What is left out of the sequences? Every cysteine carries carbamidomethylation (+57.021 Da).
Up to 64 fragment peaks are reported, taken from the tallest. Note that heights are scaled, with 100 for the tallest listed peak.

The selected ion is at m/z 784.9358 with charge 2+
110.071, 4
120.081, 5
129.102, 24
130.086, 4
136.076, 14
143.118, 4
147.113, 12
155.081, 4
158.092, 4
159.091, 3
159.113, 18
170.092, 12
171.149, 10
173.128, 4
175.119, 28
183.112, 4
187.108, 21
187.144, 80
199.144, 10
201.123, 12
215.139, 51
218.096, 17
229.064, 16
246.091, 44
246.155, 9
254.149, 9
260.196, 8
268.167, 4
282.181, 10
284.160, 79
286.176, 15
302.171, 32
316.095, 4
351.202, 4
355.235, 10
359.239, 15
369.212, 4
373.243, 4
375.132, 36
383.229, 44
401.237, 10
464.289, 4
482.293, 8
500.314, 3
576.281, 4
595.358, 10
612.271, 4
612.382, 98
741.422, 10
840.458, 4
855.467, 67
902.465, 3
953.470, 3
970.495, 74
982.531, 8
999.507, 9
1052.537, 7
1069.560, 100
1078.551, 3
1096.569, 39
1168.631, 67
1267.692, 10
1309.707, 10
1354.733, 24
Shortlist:
  TLSVVVDNEPGVLAR (confidence 99%)
Precursor error: +0.0 ppm
Bond coverage: 11 of 14
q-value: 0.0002
Source protein: Acetolactate synthase small subunit (SAMN04488557_1227, A0A1I7N3U0)
Location: 23-37
Measured neutral mass: 1567.857 Da
Order not fixed by the main ion series: T1-L2, P10-V12
Assigned peaks:
155.081 internal-PG
158.092 y1-17
159.113 internal-SV-28
171.149 internal-VV-28
173.128 internal-LS-28
175.119 y1
183.112 internal-LS-18
187.108 internal-SV
187.144 a2
199.144 internal-VV
201.123 internal-LS
215.139 b2
246.155 y2
254.149 internal-PGV
268.167 internal-SVV-18
284.160 b3-18
286.176 internal-SVV
302.171 b3
359.239 y3
373.243 a4
383.229 b4-18
401.237 b4
482.293 b5-18
595.358 y6-17
612.382 y6
741.422 y7
855.467 y8
953.470 y9-17
970.495 y9
1052.537 y10-17
1069.560 y10
1168.631 y11
1267.692 y12
1354.733 y13

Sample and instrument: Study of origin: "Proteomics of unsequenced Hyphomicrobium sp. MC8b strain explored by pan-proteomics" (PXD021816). Species sampled: Hyphomicrobium sp. MC8b. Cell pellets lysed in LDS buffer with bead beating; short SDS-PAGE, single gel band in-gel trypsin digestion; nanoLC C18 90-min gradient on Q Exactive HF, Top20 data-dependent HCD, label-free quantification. Proteolysis was carried out with trypsin. What were the spectra measured on? Q Exactive HF.